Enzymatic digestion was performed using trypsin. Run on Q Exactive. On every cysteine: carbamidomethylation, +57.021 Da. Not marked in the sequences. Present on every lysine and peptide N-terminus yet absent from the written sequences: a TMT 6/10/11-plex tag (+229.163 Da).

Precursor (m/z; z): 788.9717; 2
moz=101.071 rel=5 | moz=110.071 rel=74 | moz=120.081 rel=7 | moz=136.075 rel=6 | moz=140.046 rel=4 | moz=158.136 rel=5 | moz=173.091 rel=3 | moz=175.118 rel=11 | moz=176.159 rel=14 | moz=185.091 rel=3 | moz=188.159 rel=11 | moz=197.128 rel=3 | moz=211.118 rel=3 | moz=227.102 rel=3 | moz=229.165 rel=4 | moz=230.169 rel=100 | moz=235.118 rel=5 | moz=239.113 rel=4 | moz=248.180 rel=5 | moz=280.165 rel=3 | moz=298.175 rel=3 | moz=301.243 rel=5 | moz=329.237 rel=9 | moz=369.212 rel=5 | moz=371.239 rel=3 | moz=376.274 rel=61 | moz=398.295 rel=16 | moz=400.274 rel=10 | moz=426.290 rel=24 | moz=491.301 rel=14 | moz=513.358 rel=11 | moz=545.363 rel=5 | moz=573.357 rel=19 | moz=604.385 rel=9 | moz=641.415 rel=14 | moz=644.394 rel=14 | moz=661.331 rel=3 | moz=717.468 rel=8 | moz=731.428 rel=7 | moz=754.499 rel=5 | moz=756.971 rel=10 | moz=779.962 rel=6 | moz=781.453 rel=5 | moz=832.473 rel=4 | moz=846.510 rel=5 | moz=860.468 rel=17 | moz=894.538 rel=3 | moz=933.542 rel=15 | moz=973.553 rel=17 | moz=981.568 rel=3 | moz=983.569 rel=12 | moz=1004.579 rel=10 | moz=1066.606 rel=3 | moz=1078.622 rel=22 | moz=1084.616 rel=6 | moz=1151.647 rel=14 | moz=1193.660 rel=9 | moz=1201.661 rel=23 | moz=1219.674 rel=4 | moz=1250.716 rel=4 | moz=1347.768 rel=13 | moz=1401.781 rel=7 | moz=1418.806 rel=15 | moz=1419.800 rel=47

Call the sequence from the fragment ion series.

Taking the precursor at m/z 788.9717 with its charge of 2+, we get a neutral mass of 1575.929 Da.

y series (read from the C-terminus; start 19.018, water plus a proton):
y1 376.274: +357.256 = K(+229.16)
y2 491.301: +115.027 = D
y3 604.385: +113.084 = L/I
y4 717.468: +113.083 = L/I
y5 846.510: +129.042 = E
y6 933.542: +87.032 = S
y7 1004.579: +71.037 = A
y8 1151.647: +147.068 = F
y9 1250.716: +99.069 = V
Subtract the last y ion from the whole peptide (MH+): 326.22 = P with the terminal +229.16

b ladder (N-terminus first), start = proton (1.007):
b2 426.290: +425.283 = a gap that could be P + V, after taking off the terminal +229.16
b3 573.357: +147.067 = F
b4 644.394: +71.037 = A
b5 731.428: +87.034 = S
b6 860.468: +129.040 = E
b7 973.553: +113.085 = L/I
b9 1201.661: +228.108 = a gap that could be D + L/I, or E + V, or M + P
From the end of the b ladder to the whole peptide (MH+, less water): 357.26 = K(+229.16)

Spectrum assigned to PVFASELIDK (calc. 1575.928 Da). The ladders do not distinguish L from I.

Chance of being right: 99%
Marked peaks:
m/z 376.274: y1+
m/z 491.301: y2+
m/z 604.385: y3+
m/z 717.468: y4+
m/z 846.510: y5+
m/z 933.542: y6+
m/z 1004.579: y7+
m/z 1151.647: y8+
m/z 1250.716: y9+
m/z 426.290: b2+
m/z 573.357: b3+
m/z 644.394: b4+
m/z 731.428: b5+
m/z 860.468: b6+
m/z 973.553: b7+
m/z 1201.661: b9+
m/z 398.295: a2+
m/z 545.363: a3+
m/z 832.473: a6+
m/z 779.962: p-H2O++
m/z 120.081: Imm-F
m/z 230.169: whole tag